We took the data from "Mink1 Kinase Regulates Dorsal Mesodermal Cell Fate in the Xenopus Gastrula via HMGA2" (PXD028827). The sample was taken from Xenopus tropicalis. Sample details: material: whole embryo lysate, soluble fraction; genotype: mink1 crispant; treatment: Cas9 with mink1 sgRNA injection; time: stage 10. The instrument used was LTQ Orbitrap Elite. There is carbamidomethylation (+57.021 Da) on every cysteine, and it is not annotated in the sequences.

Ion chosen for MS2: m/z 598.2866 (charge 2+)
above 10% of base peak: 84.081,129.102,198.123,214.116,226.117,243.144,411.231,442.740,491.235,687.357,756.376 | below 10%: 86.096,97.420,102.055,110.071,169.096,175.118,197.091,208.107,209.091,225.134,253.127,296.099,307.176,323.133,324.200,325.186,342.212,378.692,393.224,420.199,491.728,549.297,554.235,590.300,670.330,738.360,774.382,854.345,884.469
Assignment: VNKS[+79.9663]PVANMR
Probability correct: 0.99
Theoretical neutral mass: 1194.5580 Da
Error: +0.5 ppm
Bonds covered: 7 of 9
Precursor neutral mass: 1194.559 Da
Peak annotations: {"84.08": "immonium K-NH3", "175.12": "y1+", "197.09": "b2-NH3+", "214.12": "b2+", "243.14": "internal NK", "296.10": "internal KS[+79.9663]", "324.20": "b3-H2O+", "325.19": "b3-NH3+", "342.21": "b3+", "378.69": "y7-H3PO4++", "411.23": "b4-H3PO4+", "420.20": "y3+", "442.74": "y8-H3PO4++", "491.24": "y4+", "491.73": "y8++", "549.30": "p-H3PO4++", "590.30": "y5+", "670.33": "y6-NH3+", "687.36": "y6+", "756.38": "y7-H3PO4+", "854.35": "y7+", "884.47": "y8-H3PO4+"}